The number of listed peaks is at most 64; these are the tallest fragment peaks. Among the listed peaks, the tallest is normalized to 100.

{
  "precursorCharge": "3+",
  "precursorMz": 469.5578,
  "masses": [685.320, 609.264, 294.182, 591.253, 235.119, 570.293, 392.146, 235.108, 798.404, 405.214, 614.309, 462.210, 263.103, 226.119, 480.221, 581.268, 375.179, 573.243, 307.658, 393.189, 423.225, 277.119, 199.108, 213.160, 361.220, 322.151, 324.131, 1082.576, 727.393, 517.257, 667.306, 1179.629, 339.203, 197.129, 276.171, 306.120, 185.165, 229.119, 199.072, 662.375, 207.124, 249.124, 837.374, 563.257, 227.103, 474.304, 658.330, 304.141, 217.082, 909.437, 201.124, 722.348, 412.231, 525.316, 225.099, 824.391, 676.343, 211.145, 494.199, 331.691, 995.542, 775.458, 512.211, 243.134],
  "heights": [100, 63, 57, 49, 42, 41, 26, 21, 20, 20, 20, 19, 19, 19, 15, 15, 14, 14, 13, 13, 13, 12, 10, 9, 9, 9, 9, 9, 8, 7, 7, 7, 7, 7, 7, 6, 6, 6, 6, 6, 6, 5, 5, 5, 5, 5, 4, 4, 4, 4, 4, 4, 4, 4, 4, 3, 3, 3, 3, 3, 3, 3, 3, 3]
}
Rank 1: PHSASEIDFEFK (prob. 99%)
Modified residues: none; Molecular formula: C64H91N15O21; Error: +0.1 ppm; Share of listed intensity explained: 74%; Bond coverage: 9 of 11; Protein: Acetyl-CoA carboxylase (ACC1, Q00955); Location: 426-437; Order not shown by the fragments: P1-H2, F11-K12
Assigned peaks: 294.182: y2, 423.225: y3, 570.293: y4, 685.320: y5, 798.404: y6, 235.119: b2, 322.151: b3, 393.189: b4, 480.221: b5, 609.264: b6, 722.348: b7, 837.374: b8, 276.171: y2-H2O, 405.214: y3-H2O, 667.306: y5-H2O, 909.437: y7-H2O, 304.141: b3-H2O, 375.179: b4-H2O, 462.210: b5-H2O, 591.253: b6-H2O, 207.124: a2, 581.268: a6, 199.072: int SE-H2O, 201.124: int ID-CO, 217.082: int SE, 225.099: int HS, 229.119: int ID, 235.108: int DF-CO, 243.134: int EI, 249.124: int FE-CO, 263.103: int DF, 277.119: int FE, 392.146: int DFE

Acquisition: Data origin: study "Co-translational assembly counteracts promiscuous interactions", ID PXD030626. The sample under study is from Saccharomyces cerevisiae. Conditions of this sample: material: affinity pull-down eluate. Proteins were digested with trypsin. MS/MS acquired on Orbitrap Fusion Lumos. Multiply charged fragments may be listed at their singly charged m/z, since the data were charge-deconvoluted.